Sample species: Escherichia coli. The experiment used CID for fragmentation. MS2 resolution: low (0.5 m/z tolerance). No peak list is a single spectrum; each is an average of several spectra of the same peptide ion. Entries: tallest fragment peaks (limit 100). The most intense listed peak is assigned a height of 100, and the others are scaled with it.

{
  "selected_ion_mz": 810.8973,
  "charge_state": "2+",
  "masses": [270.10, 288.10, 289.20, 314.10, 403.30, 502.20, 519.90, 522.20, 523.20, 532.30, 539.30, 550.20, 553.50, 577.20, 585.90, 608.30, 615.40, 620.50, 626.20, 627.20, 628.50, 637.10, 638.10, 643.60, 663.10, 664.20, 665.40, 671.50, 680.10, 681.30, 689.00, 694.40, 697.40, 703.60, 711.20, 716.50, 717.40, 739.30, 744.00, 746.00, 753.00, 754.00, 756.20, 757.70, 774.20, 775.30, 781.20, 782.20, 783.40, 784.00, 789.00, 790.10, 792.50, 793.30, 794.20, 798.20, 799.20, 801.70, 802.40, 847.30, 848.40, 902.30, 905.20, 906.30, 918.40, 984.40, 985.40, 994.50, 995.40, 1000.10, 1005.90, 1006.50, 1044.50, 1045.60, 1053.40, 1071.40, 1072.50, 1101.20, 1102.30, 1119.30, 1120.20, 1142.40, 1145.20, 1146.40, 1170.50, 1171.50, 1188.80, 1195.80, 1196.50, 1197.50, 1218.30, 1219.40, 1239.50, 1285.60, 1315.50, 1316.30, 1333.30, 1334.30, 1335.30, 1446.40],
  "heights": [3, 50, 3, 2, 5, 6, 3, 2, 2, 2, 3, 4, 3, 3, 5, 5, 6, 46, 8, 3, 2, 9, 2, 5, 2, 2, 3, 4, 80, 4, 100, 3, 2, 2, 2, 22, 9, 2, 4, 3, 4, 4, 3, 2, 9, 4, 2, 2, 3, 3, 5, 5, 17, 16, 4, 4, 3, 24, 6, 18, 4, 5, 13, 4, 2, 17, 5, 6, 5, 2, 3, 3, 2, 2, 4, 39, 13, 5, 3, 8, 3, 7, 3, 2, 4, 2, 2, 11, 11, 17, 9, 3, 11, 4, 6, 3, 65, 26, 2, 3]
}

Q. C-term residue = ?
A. Arginine (R).

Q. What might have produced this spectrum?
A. GMFDVSHMTIVDLR
How sure: 0.99
Close rivals: none

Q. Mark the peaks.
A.
- 270.10: y2-H2O
- 288.10: y2
- 502.20: y4
- 550.20: b5
- 637.10: b6
- 638.10: b6+i
- 756.20: b7-H2O
- 774.20: b7
- 775.30: b7+i
- 782.20: y13^2
- 801.70: precursor-H2O^2
- 847.30: y7
- 848.40: y7+i
- 905.20: b8
- 906.30: b8+i
- 984.40: y8
- 985.40: y8+i
- 1053.40: y9-H2O
- 1071.40: y9
- 1072.50: y9+i
- 1119.30: b10
- 1120.20: b10+i
- 1170.50: y10
- 1171.50: y10+i
- 1218.30: b11
- 1219.40: b11+i
- 1285.60: y11
- 1315.50: b12-H2O
- 1316.30: b12-H2O+i
- 1333.30: b12
- 1334.30: b12+i

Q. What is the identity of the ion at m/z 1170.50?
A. You are looking at y10 at m/z 1170.50, which corresponds to the last 10 residues (VSHMTIVDLR), charge 1+.

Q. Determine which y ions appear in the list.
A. y2, y4, y7, y8, y9, y10, y11 and y13.

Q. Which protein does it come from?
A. Aminomethyltransferase (gcvT, P27248), residues 45 to 58.

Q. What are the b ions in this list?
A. b5, b6, b7, b8, b10, b11 and b12.